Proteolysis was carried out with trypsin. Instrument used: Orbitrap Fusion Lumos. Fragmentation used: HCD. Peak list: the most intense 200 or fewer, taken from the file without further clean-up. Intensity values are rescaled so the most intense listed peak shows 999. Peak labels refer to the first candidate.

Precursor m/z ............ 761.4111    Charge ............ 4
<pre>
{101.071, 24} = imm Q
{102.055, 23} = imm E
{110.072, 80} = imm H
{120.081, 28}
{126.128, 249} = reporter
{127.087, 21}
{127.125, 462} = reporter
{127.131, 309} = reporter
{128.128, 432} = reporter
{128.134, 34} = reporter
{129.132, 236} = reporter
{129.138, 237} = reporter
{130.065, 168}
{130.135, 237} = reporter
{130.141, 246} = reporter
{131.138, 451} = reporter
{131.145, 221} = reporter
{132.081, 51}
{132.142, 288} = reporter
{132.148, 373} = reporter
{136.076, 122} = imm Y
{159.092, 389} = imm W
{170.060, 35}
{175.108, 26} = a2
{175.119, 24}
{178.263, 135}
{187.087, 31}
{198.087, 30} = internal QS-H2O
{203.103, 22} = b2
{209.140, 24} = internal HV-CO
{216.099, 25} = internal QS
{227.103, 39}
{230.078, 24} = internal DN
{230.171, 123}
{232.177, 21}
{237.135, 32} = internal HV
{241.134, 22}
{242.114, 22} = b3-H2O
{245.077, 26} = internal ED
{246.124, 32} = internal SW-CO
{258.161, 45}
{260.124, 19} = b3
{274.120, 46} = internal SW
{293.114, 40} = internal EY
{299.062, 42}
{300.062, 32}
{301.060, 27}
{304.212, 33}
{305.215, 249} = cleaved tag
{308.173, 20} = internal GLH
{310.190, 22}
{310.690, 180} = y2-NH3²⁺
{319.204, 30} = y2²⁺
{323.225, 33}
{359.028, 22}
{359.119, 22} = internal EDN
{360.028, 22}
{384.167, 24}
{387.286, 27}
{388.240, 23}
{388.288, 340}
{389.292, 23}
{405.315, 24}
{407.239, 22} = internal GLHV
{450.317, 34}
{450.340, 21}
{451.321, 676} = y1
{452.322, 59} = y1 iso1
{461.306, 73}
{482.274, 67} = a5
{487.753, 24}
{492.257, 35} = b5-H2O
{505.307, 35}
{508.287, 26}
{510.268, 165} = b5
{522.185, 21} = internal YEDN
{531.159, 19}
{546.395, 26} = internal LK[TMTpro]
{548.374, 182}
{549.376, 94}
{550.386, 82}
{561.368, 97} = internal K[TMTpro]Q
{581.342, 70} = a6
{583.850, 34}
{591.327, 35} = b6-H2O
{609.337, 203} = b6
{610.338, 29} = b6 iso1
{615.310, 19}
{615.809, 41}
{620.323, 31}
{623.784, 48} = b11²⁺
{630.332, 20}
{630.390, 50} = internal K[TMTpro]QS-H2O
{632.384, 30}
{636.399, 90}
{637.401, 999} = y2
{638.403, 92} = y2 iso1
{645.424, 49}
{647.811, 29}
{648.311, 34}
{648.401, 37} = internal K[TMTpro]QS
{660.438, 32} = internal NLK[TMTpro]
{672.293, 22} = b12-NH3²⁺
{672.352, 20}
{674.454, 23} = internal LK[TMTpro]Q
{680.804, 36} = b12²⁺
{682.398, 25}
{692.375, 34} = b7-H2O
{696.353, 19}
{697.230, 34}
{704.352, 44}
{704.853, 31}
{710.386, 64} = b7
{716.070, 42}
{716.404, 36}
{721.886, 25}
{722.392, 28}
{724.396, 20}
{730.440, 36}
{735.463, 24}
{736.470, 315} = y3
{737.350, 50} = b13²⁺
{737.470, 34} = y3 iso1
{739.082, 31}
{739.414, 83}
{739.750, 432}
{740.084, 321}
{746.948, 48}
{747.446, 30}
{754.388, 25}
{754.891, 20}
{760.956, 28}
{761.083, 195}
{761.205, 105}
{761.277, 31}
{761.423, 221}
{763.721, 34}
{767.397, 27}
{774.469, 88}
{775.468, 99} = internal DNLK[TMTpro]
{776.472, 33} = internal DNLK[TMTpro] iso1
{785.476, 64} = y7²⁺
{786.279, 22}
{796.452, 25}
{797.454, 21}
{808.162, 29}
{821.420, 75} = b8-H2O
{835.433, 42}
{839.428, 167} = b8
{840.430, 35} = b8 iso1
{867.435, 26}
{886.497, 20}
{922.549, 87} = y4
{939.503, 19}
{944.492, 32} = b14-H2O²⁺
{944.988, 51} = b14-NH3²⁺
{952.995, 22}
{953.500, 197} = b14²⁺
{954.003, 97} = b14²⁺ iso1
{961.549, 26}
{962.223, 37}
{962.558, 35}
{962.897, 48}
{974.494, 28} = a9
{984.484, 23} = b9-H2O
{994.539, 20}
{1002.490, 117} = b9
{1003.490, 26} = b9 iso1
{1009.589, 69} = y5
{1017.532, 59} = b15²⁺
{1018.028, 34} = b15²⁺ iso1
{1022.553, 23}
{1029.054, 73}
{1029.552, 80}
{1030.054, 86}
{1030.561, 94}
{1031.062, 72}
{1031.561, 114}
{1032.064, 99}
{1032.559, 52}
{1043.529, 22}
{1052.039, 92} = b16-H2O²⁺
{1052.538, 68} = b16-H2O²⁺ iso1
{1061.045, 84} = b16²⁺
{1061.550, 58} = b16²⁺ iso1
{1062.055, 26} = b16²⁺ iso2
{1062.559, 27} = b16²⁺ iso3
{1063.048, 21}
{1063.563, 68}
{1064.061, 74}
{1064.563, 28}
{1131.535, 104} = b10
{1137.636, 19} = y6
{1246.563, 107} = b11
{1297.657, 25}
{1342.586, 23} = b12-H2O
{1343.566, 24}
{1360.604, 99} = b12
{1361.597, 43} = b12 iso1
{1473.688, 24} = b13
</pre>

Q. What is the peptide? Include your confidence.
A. TTGLHVTEYEDNLK[TMTpro]QSWVWK[TMTpro] 99%

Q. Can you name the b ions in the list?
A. b2, b3, b5, b6, b7, b8, b9, b10, b11, b12, b13, b14, b15 and b16.